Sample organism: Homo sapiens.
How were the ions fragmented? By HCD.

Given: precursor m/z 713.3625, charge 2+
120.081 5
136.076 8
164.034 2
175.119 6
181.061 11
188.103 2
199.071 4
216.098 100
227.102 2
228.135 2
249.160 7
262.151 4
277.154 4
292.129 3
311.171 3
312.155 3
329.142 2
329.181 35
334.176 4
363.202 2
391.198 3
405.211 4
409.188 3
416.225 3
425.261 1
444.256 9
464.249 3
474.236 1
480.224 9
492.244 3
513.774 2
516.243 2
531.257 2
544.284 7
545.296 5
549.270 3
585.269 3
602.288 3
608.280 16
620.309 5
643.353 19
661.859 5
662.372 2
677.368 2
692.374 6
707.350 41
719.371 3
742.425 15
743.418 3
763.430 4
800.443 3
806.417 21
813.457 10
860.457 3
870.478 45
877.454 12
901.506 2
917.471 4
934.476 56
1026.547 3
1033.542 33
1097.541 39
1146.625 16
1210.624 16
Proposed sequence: SQLYGAVVQAM[Oxidation]SR [99%]
Precursor error: +1.6 ppm
Intensity explained: 88%
Bonds covered: 11 of 12
Peak assignments: 136.076: Y immonium; 175.119: y1; 188.103: a2; 199.071: b2-NH3; 216.098: b2; 228.135: int VQ; 249.160: int LY-CO; 262.151: y2; 277.154: int LY; 292.129: int YGA; 311.171: b3-H2O; 312.155: b3-NH3; 329.181: b3; 334.176: int LYG; 391.198: int YGAV; 405.211: int QLY; 409.188: y3; 416.225: y4-CH4SO; 464.249: a4; 474.236: b4-H2O; 480.224: y4; 492.244: b4; 531.257: b5-H2O; 544.284: y5-CH4SO; 549.270: b5; 602.288: b6-H2O; 608.280: y5; 620.309: b6; 643.353: y6-CH4SO; 707.350: y6; 719.371: b7; 742.425: y7-CH4SO; 806.417: y7; 813.457: y8-CH4SO; 870.478: y9-CH4SO; 877.454: y8; 934.476: y9; 1033.542: y10-CH4SO; 1097.541: y10; 1146.625: y11-CH4SO; 1210.624: y11